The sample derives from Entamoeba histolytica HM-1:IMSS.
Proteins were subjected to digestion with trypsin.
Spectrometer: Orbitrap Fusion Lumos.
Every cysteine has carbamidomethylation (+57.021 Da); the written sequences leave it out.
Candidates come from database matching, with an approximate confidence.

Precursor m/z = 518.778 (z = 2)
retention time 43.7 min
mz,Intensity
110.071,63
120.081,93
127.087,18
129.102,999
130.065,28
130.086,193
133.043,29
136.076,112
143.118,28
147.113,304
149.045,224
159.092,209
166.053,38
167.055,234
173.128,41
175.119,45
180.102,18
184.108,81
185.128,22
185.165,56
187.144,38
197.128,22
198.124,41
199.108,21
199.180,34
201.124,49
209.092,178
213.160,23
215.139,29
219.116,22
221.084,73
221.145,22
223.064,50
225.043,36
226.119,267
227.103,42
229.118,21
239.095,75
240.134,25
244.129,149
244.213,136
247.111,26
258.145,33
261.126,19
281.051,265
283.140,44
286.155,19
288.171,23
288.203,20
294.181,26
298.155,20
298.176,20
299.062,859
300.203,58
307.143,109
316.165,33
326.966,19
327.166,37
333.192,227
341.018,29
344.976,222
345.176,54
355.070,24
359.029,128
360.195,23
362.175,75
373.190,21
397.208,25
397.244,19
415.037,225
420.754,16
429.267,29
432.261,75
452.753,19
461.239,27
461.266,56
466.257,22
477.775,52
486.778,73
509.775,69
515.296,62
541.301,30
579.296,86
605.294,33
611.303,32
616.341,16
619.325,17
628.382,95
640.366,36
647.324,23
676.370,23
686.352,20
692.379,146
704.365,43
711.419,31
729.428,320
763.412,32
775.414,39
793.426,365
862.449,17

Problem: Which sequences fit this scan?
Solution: DKTLM[+15.9949]VWK
P(correct): 99%

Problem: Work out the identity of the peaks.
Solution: y1-H2O at 129.102 | y1-NH3 at 130.086 | y1 at 147.113 | immonium W at 159.092 | b2-H2O at 226.119 | b2-NH3 at 227.103 | b2 at 244.129 | y2-NH3 at 316.165 | b3-H2O at 327.166 | y2 at 333.192 | b3 at 345.176 | internal LM[+15.9949]V at 360.195 | internal TLM[+15.9949] at 362.175 | y7-CH4SO^2 at 429.267 | y3 at 432.261 | y7-NH3^2 at 452.753 | internal TLM[+15.9949]V at 461.239 | y7^2 at 461.266 | p-CH4SO^2 at 486.778 | p-H2O^2 at 509.775 | y4-CH4SO at 515.296 | b5-CH4SO at 541.301 | y4 at 579.296 | b5 at 605.294 | y5-CH4SO at 628.382 | b6-CH4SO at 640.366 | a6 at 676.370 | b6-H2O at 686.352 | y5 at 692.379 | b6 at 704.365 | y6-CH4SO at 729.428 | y6-H2O at 775.414 | y6 at 793.426

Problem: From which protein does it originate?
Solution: Guanine nucleotide-binding protein subunit beta 2-like 1, putative (EHI_110400, C4LU92), residues 39 to 46; it is shared, with other genes numbering 1.

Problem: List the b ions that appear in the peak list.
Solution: b2, b3, b5 and b6.

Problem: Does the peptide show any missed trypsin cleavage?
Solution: Missed cleavage count: 1; located after K2.